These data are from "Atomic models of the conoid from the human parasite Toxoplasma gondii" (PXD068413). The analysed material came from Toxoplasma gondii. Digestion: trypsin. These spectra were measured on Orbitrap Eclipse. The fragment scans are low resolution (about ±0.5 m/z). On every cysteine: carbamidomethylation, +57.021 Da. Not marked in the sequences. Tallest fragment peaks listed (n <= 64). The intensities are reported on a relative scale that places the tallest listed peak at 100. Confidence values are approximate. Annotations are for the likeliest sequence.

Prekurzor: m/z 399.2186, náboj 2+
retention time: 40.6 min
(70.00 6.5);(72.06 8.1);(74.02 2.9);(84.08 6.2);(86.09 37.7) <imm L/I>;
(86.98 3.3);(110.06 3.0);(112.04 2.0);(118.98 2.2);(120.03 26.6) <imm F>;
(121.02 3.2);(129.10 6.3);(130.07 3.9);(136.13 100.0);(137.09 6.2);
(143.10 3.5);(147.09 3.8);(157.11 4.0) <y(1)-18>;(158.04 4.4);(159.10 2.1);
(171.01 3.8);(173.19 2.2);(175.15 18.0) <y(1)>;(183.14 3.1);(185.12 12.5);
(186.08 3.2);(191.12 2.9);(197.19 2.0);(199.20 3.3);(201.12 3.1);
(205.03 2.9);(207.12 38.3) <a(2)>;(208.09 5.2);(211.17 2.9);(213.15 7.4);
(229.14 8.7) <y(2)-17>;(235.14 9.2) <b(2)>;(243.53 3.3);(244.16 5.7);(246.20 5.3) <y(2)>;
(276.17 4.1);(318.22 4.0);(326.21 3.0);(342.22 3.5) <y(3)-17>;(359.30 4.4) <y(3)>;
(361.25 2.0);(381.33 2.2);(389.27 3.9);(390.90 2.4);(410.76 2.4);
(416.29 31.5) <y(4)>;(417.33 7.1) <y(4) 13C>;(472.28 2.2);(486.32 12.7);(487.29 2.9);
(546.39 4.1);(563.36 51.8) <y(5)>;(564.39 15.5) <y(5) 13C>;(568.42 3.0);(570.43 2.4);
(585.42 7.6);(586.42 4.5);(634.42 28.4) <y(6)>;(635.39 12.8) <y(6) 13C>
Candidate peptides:
- YAFGLAR [0.99]
Modified residues: none; Elemental formula: C38H56N10O9; Explained intensity: 51%; Bond coverage: 6 of 6; Protein: Cyclic nucleotide-binding domain-containing protein (TGME49_219070, S8EN17); Observed mass: 796.423 Da; Order not fixed by the main ion series: none